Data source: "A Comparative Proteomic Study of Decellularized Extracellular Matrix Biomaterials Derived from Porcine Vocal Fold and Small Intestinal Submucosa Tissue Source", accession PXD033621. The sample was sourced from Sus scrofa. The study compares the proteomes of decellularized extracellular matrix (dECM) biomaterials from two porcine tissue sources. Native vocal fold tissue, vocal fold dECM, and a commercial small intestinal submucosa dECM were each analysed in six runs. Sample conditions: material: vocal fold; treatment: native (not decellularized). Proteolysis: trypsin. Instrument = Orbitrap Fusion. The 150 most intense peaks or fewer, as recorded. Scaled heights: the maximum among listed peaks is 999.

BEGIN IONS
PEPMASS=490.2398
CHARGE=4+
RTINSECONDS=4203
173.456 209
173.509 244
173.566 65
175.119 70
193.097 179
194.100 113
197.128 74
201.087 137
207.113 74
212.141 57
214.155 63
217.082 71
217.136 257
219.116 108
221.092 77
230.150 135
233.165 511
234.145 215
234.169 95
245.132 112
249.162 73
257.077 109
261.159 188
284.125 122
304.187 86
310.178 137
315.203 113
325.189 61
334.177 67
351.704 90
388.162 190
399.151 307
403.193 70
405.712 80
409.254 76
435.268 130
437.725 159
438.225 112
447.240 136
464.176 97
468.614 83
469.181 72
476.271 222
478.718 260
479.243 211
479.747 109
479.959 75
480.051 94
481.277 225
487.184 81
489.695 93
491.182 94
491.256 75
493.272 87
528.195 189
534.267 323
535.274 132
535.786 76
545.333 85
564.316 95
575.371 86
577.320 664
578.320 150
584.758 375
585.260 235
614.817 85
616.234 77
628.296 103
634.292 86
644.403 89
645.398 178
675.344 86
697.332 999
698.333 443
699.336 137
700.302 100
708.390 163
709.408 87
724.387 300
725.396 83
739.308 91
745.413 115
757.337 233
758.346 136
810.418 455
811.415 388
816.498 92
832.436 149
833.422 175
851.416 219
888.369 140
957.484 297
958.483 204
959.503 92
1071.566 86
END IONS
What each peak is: 212.141 b2-H2O, 230.150 b2, 284.125 int. PAD, 310.178 y2, 388.162 int. YSH, 399.151 int. PADD, 405.712 y6^2, 447.240 y3, 479.243 y7^2, 479.747 y7^2+i, 528.195 int. PADDE, 534.267 y4, 535.274 y4+i, 535.786 y8^2, 628.296 b6, 697.332 y5, 698.333 y5+i, 699.336 y5+2i, 757.337 b7, 758.346 b7+i, 810.418 y6, 811.415 y6+i, 888.369 b8, 957.484 y7, 958.483 y7+i
Sequence: TKPADDEMLFIYSHYK, confident, 99%
Calculated monoisotopic mass: 1956.9292 Da | Error: +0.5 ppm | Explained intensity: 37% | Backbone bonds with an ion: 10 of 15 | Observed mass: 1956.930 Da | Residues whose order the peaks leave open: T1-K2, P3-D6, Y15-K16